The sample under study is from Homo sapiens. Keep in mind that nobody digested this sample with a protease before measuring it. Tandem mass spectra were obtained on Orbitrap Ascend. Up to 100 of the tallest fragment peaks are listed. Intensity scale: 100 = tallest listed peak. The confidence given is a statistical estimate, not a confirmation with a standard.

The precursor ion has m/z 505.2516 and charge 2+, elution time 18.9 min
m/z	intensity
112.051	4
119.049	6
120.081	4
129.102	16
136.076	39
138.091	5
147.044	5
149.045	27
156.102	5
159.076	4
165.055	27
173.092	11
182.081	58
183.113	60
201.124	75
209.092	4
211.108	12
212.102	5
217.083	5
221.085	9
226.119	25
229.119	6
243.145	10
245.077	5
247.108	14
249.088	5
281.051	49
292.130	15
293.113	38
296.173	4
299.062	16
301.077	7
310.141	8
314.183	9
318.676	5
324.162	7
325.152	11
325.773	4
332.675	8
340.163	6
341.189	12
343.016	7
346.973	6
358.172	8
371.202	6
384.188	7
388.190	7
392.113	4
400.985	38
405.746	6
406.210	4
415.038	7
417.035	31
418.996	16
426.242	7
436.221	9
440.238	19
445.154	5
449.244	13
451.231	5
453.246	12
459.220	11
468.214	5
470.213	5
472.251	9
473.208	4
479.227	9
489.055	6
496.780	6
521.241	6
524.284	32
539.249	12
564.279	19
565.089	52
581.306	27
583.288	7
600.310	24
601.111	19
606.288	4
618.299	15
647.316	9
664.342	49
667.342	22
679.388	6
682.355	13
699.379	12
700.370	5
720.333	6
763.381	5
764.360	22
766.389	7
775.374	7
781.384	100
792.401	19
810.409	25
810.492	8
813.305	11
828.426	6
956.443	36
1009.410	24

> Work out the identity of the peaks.
136.076: imm Y | 182.081: y1 | 201.124: a2 | 211.108: b2-H2O | 229.119: b2 | 292.130: y2-H2O | 293.113: y2-NH3 | 310.141: y2 | 314.183: int. NKA | 325.152: b3-H2O | 358.172: int. AGTQ | 371.202: int. NKAG | 453.246: b4-H2O | 468.214: y4 | 521.241: y5-H2O | 524.284: b5-H2O | 539.249: y5 | 581.306: b6-H2O | 667.342: y6 | 682.355: b7-H2O | 700.370: b7 | 763.381: y7-H2O | 764.360: y7-NH3 | 781.384: y7 | 810.409: b8-H2O | 828.426: b8

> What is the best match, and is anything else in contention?
1. EVNKAGTQY | 99%